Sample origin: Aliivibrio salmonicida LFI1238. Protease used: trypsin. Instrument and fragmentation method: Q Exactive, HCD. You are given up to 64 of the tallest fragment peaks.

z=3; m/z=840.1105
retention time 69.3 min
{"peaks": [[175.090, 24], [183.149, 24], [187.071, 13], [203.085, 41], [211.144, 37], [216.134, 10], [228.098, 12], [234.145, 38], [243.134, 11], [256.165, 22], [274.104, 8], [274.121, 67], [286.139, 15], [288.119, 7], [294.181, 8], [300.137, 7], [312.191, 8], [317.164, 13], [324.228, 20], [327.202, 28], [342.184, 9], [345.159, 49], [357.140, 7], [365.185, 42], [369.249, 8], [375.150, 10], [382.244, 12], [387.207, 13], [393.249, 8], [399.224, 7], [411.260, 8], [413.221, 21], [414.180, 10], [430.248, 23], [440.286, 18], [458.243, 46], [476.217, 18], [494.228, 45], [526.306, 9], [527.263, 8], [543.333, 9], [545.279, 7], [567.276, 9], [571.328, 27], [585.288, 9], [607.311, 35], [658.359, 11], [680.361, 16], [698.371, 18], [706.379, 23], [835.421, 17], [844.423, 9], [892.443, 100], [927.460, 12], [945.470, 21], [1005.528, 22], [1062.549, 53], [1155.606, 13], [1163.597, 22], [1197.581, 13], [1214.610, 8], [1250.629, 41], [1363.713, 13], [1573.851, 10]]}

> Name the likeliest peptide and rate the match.
* AMAALLSGETPLLSTGLGEVLEMSK - confident

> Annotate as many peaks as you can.
y2 234.15 | y3 365.19 | y4 494.23 | y5 607.31 | y6 706.38 | y7 835.42 | y8 892.44 | y9 1005.53 | y10 1062.55 | y11 1163.60 | y12 1250.63 | y13 1363.71 | y15 1573.85 | b2 203.09 | b3 274.12 | b4 345.16 | b5 458.24 | b6 571.33 | b7 658.36 | b9 844.42 | b10 945.47 | b12 1155.61 | y2-H2O 216.13 | y4-H2O 476.22 | b10-H2O 927.46 | a2 175.09 | a4 317.16 | a5 430.25 | a6 543.33 | internal PL-CO 183.15 | internal GE 187.07 | internal PL 211.14 | internal LE 243.13 | internal AAL 256.17 | internal SGE 274.10 | internal GEV 286.14 | internal GET 288.12 | internal TPL-H2O 294.18 | internal TPL 312.19 | internal PLL 324.23 | internal AALL 369.25 | internal SGET 375.15 | internal MAAL 387.21 | internal LGEV 399.22 | internal PLLS 411.26

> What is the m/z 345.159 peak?
The identity of the m/z 345.159 peak is b4: the first 4 residues (AMAA), charge 1+.

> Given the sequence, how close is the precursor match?
theoretical_mz=840.1096; error=+1.1 ppm.

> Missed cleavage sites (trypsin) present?
None.